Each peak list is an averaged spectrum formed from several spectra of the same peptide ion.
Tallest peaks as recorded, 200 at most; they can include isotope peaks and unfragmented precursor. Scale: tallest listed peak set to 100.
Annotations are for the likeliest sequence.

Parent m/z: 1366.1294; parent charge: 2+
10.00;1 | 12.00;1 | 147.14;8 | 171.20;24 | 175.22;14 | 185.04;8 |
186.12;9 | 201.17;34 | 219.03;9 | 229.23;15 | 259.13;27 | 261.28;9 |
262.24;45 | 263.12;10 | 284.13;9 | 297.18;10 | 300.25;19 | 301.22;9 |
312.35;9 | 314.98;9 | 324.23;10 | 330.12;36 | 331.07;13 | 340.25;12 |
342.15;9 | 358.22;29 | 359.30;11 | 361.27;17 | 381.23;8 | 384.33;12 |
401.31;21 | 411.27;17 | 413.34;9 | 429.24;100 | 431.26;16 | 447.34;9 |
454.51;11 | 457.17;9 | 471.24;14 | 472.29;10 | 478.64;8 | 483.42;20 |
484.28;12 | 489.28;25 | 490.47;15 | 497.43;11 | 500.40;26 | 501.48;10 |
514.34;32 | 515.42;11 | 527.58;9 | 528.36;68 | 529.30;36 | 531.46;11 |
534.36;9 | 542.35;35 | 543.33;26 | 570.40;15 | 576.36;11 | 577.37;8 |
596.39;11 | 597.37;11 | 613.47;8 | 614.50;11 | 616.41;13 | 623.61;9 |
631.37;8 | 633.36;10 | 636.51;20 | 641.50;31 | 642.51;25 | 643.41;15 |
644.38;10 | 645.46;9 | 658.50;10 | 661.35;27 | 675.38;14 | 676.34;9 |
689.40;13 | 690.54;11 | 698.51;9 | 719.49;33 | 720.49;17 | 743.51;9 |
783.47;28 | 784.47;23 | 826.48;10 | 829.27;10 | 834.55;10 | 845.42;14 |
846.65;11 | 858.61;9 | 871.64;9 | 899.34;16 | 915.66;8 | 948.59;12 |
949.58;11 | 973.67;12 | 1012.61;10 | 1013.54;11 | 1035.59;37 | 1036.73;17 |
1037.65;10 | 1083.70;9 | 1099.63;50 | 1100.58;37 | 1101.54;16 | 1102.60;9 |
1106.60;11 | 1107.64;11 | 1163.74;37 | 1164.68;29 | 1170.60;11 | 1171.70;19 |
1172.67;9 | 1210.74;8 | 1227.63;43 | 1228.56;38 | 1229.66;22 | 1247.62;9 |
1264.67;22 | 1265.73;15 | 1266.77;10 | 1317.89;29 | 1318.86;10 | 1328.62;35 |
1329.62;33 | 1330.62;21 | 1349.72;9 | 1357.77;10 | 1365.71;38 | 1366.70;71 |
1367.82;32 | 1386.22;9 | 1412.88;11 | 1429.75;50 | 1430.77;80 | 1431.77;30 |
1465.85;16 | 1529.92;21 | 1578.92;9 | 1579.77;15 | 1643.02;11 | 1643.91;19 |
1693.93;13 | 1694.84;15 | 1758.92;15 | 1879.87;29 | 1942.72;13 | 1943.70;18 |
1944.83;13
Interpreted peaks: 175.22 [y1], 262.24 [y2], 361.27 [y3], 489.28 [y4], 636.51 [y5], 783.47 [y6], 1013.54 [y8], 1100.58 [y9], 1171.70 [y10], 1329.62 [y12], 1430.77 [y13], 1643.91 [y15], 1758.92 [y16], 171.20 [b2], 300.25 [b3], 429.24 [b4], 528.36 [b5], 641.50 [b6], 845.42 [b8], 973.67 [b9], 411.27 [b4-H2O], 401.31 [a4], 500.40 [a5], 613.47 [a6], 1101.54 [y9 M+1], 1172.67 [y10 M+1], 1330.62 [y12 M+1], 1431.77 [y13 M+1]
Suggested sequence: VAEEVIFGQDNVTTGASN(+0.98)DFM(+15.99)QVSR (confidence 50%); VAEEVIFGQDN(+0.98)VTTGASNDFM(+15.99)QVSR (confidence 25%); VAEEVIFGQDNVTTGASNDFM(+15.99)Q(+0.98)VSR (confidence 20%)

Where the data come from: This one is from Zea mays. MS/MS fragmentation: HCD. MS2 resolution: low (0.5 m/z tolerance).